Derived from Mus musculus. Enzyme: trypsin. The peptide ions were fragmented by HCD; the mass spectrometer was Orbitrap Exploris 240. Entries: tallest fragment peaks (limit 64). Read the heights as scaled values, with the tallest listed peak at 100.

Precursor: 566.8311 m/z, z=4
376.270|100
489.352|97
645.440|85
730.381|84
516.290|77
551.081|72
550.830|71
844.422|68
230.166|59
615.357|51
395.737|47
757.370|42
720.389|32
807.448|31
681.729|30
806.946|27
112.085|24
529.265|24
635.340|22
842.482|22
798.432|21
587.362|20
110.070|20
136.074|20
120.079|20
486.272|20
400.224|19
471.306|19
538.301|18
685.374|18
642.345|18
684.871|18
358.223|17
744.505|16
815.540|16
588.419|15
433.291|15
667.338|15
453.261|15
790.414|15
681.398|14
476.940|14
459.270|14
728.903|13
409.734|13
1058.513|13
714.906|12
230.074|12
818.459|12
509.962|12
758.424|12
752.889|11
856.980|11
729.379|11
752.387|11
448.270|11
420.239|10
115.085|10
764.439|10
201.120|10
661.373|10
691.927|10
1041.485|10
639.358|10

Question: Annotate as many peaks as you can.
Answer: 376.270 y1, 489.352 y2, 645.440 y4, 551.081 p-CH4SO^4 iso1, 550.830 p-CH4SO^4, 230.166 cleaved tag, 112.085 immonium R-NH3, 120.079 immonium F, 744.505 y5, 815.540 y6, 588.419 y3, 667.338 b9-NH3^2, 409.734 b5^2, 818.459 b5, 752.889 b11-NH3^2 iso1, 752.387 b11-NH3^2, 448.270 b2

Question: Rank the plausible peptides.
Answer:
* (+229.16)-FAVRDM(+15.99)RQTVAVGVIK(+229.16) (prob. 0.99)